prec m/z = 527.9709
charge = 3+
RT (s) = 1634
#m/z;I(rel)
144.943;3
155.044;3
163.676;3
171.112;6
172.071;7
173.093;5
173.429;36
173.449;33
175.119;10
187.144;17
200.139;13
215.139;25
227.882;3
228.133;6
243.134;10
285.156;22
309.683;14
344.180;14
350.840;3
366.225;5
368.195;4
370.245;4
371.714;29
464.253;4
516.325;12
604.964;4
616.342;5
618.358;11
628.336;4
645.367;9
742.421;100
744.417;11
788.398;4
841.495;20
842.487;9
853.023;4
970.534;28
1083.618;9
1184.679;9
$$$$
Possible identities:
1. IGNITLEVPENVKR, probability 0.99
Chemical formula: C69H120N20O22
Calculated monoisotopic mass: 1580.8886 Da
Precursor mass error: +1.4 ppm
Backbone bonds with an ion: 9 of 13
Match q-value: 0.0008
Protein: Ribosome biogenesis GTPase A (CD630_12580, Q18BC0)
Organism: Clostridioides difficile
Measured neutral mass: 1580.891 Da
Interpreted peaks: 171.112 -> b(2), 172.071 -> int. GN, 175.119 -> y(1), 187.144 -> int. IT-28, 200.139 -> int. NI-28, 215.139 -> int. IT, 228.133 -> int. NI, 243.134 -> int. LE, 285.156 -> b(3), 344.180 -> int. TLE, 371.714 -> y(6)^2, 516.325 -> y(4), 628.336 -> y(5)-17, 645.367 -> y(5), 742.421 -> y(6), 841.495 -> y(7), 970.534 -> y(8), 1083.618 -> y(9)

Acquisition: The sample derives from Clostridioides difficile 630. Experimental condition: strain: 630; material: cell lysate; extract: RNA-bait pull-down eluate (streptavidin beads). The enzyme used for digestion was trypsin. Mass spectrometer: Orbitrap Fusion. Fragmentation method: HCD.